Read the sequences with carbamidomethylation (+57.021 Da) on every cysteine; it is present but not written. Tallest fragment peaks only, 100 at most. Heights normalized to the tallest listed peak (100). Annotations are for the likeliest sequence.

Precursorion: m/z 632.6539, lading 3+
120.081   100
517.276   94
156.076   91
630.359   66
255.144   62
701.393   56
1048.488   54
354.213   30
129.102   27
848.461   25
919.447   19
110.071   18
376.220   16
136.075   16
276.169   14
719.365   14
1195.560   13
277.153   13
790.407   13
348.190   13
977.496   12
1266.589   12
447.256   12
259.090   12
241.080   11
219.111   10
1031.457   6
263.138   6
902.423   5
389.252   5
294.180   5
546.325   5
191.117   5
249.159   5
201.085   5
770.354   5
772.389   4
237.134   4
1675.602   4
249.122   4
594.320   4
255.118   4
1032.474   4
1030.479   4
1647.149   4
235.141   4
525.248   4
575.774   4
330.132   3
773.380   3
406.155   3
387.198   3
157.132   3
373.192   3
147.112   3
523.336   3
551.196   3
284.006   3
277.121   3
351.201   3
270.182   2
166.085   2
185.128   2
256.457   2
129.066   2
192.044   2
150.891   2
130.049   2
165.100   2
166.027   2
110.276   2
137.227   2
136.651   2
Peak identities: 156.08 = y1; 255.14 = y2; 354.21 = y3; 517.28 = y4; 630.36 = y5; 701.39 = y6; 351.20 = y6++; 848.46 = y7; 977.50 = y8; 276.17 = b2; 389.25 = b3; 719.37 = b6; 790.41 = b7; 919.45 = b8; 1048.49 = b9; 1195.56 = b10; 1266.59 = b11; 237.13 = y2-H2O; 772.39 = b7-H2O; 773.38 = b7-NH3; 387.20 = b7-NH3++; 902.42 = b8-NH3; 1030.48 = b9-H2O; 1031.46 = b9-NH3; 157.13 = int AL-CO; 185.13 = int AL; 191.12 = int FA-CO; 201.09 = int AE; 219.11 = int FA; 235.14 = int YV-CO; 241.08 = int EE-H2O; 249.16 = int LY-CO; 259.09 = int EE; 263.14 = int YV; 277.15 = int LY; 348.19 = int ALY; 376.22 = int LYV; 406.16 = int EEF; 447.26 = int ALYV; 110.07 = imm. H; 120.08 = imm. F; 136.08 = imm. Y
Proposed peptide: FKIENSAEEFALYVVH (good)
Molecular formula: C89H130N20O26 | Calculated mass: 1894.9465 Da | Share of listed intensity explained: 88% | Cleavages seen: 12 of 15 | From protein: Ras association domain-containing protein 2 (RASSF2, P50749) | Organism: Homo sapiens | Precursor neutral mass: 1894.940 Da

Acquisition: Derived from Homo sapiens. Fragmentation used: HCD.